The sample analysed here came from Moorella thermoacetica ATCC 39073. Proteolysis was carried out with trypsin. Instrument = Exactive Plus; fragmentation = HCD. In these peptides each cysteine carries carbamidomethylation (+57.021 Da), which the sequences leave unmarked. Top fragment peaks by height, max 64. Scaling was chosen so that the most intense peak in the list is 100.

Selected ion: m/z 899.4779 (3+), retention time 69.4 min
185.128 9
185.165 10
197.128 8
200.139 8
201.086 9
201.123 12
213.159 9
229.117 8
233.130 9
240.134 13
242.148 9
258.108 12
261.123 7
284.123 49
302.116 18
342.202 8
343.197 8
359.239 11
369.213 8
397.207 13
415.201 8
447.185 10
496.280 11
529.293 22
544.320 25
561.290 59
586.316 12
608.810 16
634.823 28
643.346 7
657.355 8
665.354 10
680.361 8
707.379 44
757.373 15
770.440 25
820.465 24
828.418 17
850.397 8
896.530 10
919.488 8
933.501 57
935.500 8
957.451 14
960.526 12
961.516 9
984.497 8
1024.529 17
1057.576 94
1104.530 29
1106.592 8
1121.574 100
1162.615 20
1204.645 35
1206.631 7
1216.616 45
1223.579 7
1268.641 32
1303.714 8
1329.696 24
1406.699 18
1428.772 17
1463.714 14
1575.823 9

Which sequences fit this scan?
AKVTGEAIYPADIVFPGM(+15.99)IYGQAIR (0.99)

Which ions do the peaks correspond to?
| m/z | ion |
|---|---|
| 185.128 | internal AI |
| 185.165 | internal IV-CO |
| 200.139 | b2 |
| 201.086 | internal EA |
| 201.123 | internal VT |
| 213.159 | internal IV |
| 229.117 | internal DI |
| 233.130 | internal YP-CO |
| 258.108 | internal GEA |
| 261.123 | internal YP |
| 284.123 | internal PAD |
| 302.116 | internal PGM(+15.99) |
| 359.239 | y3 |
| 397.207 | internal PADI |
| 415.201 | internal PGM(+15.99)I |
| 447.185 | internal YPAD |
| 529.293 | y10-CH4SO²⁺ |
| 544.320 | y5 |
| 561.290 | y10²⁺ |
| 586.316 | b6 |
| 608.810 | b12²⁺ |
| 634.823 | y11²⁺ |
| 643.346 | internal PADIVF |
| 657.355 | b7 |
| 665.354 | b13²⁺ |
| 707.379 | y6 |
| 770.440 | b8 |
| 820.465 | y7 |
| 933.501 | b9 |
| 960.526 | y9-CH4SO |
| 1024.529 | y9 |
| 1057.576 | y10-CH4SO |
| 1121.574 | y10 |
| 1204.645 | y11-CH4SO |
| 1216.616 | b12 |
| 1268.641 | y11 |
| 1303.714 | y12-CH4SO |
| 1329.696 | b13 |
| 1428.772 | b14 |
| 1575.823 | b15 |

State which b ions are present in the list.
b2, b6, b7, b8, b9, b12, b13, b14 and b15.

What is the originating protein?
Purine hydroxylase alpha subunit apoprotein (Moth_1226, Q2RJ49), residues 15 to 39.

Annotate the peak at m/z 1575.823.
The ion b15 accounts for m/z 1575.823: the first 15 residues (AKVTGEAIYPADIVF), charge 1+.